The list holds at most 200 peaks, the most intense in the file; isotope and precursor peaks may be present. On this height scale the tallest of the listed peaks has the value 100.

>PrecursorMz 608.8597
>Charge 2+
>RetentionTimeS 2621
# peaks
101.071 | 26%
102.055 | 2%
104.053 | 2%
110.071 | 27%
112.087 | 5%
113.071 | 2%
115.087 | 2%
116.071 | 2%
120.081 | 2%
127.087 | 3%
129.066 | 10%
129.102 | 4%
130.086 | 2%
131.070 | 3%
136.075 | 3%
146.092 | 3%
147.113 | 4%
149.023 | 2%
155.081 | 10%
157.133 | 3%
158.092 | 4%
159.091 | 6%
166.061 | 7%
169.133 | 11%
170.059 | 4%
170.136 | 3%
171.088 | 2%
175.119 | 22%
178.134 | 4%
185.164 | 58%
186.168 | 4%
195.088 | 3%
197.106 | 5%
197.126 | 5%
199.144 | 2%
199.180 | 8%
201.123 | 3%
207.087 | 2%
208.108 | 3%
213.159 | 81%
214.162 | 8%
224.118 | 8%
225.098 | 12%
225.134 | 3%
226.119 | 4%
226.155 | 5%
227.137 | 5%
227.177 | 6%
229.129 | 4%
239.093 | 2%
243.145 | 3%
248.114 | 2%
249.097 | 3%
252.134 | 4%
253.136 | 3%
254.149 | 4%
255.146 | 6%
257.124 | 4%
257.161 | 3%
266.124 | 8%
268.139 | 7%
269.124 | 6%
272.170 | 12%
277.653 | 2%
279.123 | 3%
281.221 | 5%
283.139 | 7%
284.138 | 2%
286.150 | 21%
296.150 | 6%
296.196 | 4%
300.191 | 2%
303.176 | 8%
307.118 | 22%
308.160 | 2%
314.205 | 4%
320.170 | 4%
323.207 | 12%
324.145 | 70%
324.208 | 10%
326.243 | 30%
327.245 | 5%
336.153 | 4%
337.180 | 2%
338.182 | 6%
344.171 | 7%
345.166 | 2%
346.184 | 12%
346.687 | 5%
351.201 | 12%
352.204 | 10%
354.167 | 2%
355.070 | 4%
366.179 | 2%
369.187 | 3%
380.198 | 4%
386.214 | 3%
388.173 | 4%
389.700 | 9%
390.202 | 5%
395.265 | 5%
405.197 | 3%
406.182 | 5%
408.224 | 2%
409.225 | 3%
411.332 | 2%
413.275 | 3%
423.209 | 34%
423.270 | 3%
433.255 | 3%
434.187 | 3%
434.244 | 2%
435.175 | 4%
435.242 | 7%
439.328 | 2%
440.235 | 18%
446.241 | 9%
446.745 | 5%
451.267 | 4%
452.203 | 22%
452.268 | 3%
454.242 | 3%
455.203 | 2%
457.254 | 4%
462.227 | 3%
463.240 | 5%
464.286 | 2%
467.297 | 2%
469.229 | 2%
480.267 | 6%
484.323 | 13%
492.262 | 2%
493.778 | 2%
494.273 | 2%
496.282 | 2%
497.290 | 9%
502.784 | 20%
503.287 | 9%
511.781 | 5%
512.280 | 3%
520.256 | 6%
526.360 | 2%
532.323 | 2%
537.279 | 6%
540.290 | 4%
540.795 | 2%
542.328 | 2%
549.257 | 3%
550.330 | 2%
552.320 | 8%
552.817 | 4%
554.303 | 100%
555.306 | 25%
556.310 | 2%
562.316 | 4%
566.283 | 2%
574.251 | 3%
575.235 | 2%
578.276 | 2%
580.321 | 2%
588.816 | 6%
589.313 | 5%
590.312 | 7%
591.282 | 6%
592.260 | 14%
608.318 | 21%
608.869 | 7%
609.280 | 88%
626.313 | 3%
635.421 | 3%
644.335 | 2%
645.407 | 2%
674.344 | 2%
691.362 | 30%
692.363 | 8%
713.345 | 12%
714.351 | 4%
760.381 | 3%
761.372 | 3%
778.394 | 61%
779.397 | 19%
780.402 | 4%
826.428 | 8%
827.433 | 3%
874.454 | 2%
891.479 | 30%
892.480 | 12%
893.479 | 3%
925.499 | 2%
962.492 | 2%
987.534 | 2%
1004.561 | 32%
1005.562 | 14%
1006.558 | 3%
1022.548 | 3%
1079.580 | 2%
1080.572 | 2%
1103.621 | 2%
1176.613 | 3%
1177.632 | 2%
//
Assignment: IVLLSHPANPR 99%
Formula: C55H93N17O14
Precursor mass error: -3.2 ppm
Share of listed intensity explained: 49%
Precursor neutral mass: 1215.705 Da
Residues the ladder does not order: none
Fragment matches: 110.07 [imm(H)], 112.09 [imm(R-NH3)], 158.09 [y1-NH3+], 175.12 [y1+], 185.16 [a2+], 186.17 [a2+ isotope], 199.18 [int. LL-CO], 201.12 [int. LS], 207.09 [int. SH-H2O], 213.16 [b2+], 214.16 [b2+ isotope], 225.10 [int. SH], 227.18 [int. LL], 255.15 [y2-NH3+], 272.17 [y2+], 277.65 [y5++], 283.14 [int. PAN], 296.20 [int. LLS-H2O], 314.21 [int. LLS], 320.17 [int. LSH-H2O], 323.21 [b6-H2O++], 326.24 [b3+], 327.25 [b3+ isotope], 338.18 [int. LSH], 346.18 [y6++], 346.69 [y6++ isotope], 369.19 [y3-NH3+], 386.21 [y3+], 389.70 [y7++], 390.20 [y7++ isotope], 411.33 [a4+], 413.28 [int. VLLS], 439.33 [b4+], 446.24 [y8++], 446.75 [y8++ isotope], 451.27 [int. LLSH], 457.25 [y4+], 493.78 [y9-H2O++], 494.27 [y9-NH3++], 502.78 [y9++], 503.29 [y9++ isotope], 526.36 [b5+], 537.28 [y5-NH3+], 552.32 [y10++], 552.82 [y10++ isotope], 554.30 [y5+], 555.31 [y5+ isotope], 556.31 [y5+ 2nd isotope], 645.41 [b6-H2O+], 691.36 [y6+], 692.36 [y6+ isotope], 760.38 [y7-H2O+], 761.37 [y7-NH3+], 778.39 [y7+], 779.40 [y7+ isotope], 780.40 [y7+ 2nd isotope], 874.45 [y8-NH3+], 891.48 [y8+], 892.48 [y8+ isotope], 893.48 [y8+ 2nd isotope], 987.53 [y9-NH3+], 1004.56 [y9+], 1005.56 [y9+ isotope], 1006.56 [y9+ 2nd isotope], 1103.62 [y10+]

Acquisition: Protein cleavage by trypsin. Acquisition details: instrument Q Exactive HF, fragmentation HCD.